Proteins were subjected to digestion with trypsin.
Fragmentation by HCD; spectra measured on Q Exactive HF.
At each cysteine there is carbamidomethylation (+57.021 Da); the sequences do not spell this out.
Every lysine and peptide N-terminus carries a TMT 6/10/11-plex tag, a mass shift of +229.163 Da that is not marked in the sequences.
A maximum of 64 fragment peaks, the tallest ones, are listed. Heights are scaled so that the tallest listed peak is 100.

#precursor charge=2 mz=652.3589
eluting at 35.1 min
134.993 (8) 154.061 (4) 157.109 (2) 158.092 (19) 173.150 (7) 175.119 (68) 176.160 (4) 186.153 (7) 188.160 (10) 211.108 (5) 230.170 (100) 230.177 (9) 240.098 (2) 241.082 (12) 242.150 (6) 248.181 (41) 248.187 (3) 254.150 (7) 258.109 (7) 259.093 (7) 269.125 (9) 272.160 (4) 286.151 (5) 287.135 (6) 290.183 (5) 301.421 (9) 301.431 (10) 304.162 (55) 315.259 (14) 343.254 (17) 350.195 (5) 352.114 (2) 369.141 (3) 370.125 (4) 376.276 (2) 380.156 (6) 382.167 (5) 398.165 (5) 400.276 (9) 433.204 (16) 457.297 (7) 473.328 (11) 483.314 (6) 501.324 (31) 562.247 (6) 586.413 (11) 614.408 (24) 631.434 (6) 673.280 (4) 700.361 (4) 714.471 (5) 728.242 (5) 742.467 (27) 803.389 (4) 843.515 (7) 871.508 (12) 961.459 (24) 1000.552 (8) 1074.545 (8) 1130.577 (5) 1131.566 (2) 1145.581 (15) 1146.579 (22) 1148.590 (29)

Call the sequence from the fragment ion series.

The precursor has m/z 652.3589 and charge 2+, which gives a neutral mass of 1302.703 Da.

y-ion series, C-terminus onward, starting at 19.018 (water plus a proton):
y1 175.119: +156.101 = R
y2 304.162: +129.043 = E
y3 433.204: +129.042 = E
y4 562.247: +129.043 = E
y6 803.389: +241.142 = possibly L/I + Q (order not shown)
y8 961.459: +158.070 = possibly A + S, or G + T (order not shown)
Taking the last y ion from MH+ leaves 342.25 = L/I with the terminal +229.16

Here is the b series, read from the N-terminus and starting from a proton (1.007):
b1 343.254: +342.247 = L/I with the terminal +229.16
b2 400.276: +57.022 = G
b3 501.324: +101.048 = T
b4 614.408: +113.084 = L/I
b5 742.467: +128.059 = Q
b6 871.508: +129.041 = E
b7 1000.552: +129.044 = E
From the final b ion to the full peptide (MH+, water subtracted): 285.15 = possibly E + R, or V + W (order not shown)

Matched peptide: LGTLQEEER. Calculated mass: 1302.698 Da. The ladders do not distinguish L from I.

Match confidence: 0.99
Fragment ions: 157.109 (y(1)-H2O); 158.092 (y(1)-NH3); 175.119 (y(1)); 230.170 (intact tag); 240.098 (int QE-H2O); 241.082 (int EE-H2O); 242.150 (int LQ); 254.150 (int GTL-H2O); 258.109 (int QE); 259.093 (int EE); 272.160 (int GTL); 286.151 (y(2)-H2O); 287.135 (y(2)-NH3); 304.162 (y(2)); 315.259 (a(1)); 343.254 (b(1)); 400.276 (b(2)); 433.204 (y(3)); 473.328 (a(3)); 483.314 (b(3)-H2O); 501.324 (b(3)); 562.247 (y(4)); 586.413 (a(4)); 614.408 (b(4)); 673.280 (y(5)-NH3); 714.471 (a(5)); 742.467 (b(5)); 803.389 (y(6)); 843.515 (a(6)); 871.508 (b(6)); 961.459 (y(8)); 1000.552 (b(7))